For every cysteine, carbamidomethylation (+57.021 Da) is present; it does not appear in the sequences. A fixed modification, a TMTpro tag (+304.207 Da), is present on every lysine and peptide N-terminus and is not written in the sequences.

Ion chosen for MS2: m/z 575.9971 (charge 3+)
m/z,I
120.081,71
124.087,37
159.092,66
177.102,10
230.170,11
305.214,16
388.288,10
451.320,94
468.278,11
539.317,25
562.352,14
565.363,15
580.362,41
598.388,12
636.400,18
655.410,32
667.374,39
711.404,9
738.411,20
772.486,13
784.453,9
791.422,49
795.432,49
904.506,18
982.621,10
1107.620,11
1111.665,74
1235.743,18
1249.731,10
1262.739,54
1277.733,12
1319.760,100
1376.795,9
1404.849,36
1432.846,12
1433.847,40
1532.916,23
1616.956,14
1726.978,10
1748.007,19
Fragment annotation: 451.320 [y1] | 565.363 [y2] | 636.400 [y3] | 791.422 [b6] | 904.506 [b7] | 159.092 [Imm-W] | 305.214 [whole tag]
Putative peptide: GASGVDLWANK
Confidence in the match: almost certain
Not ruled out: none found
Theoretical neutral mass: 1724.9707 Da; Share of listed intensity explained: 24%; Bond coverage: 5 of 10; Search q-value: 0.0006; Organism: Rattus norvegicus; Neutral mass: 1724.969 Da

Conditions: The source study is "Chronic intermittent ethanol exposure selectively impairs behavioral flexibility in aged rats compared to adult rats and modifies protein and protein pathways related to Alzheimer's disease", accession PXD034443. Sampled organism(s): Rattus norvegicus. The protein sample was treated with trypsin for digestion. Analysis was carried out on Q Exactive HF.